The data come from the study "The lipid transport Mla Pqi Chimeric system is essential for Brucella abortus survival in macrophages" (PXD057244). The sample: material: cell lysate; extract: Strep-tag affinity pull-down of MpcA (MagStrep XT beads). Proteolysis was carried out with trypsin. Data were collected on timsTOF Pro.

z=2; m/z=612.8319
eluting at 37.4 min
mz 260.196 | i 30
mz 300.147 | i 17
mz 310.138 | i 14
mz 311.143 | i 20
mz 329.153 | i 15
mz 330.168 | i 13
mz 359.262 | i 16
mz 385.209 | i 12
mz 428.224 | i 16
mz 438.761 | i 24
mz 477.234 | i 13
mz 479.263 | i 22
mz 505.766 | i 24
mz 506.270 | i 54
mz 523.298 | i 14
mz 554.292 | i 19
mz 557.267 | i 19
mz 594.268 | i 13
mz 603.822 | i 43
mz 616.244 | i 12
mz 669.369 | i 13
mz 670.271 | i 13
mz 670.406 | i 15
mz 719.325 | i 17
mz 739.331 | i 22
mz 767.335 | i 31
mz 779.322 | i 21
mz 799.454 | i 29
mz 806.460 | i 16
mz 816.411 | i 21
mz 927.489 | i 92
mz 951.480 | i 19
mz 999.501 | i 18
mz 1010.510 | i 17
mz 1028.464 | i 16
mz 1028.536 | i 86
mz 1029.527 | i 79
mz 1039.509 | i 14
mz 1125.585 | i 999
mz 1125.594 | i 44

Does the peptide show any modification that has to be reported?
None to report.

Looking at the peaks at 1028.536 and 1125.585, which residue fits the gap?
Difference 97.049, in line with proline (P) (residue mass 97.053).

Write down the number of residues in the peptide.
Number of residues: 10.

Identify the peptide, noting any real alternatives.
VPTEEYFVLK
Confidence: secure

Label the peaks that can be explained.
{"y9": 1125.585, "y7": 927.489, "y8": 1028.536, "prec-H2O(2+)": 603.822, "y2": 260.196, "y8-H2O(2+)": 505.766, "y9-H2O(2+)": 554.292, "b6": 719.325, "y8-H2O": 1010.510, "y3": 359.262}

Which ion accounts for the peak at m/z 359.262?
m/z 359.262 = y3; the last 3 residues (VLK), charge 1+.

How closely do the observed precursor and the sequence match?
From the calculated m/z, 612.8292, an error of +4.5 ppm follows.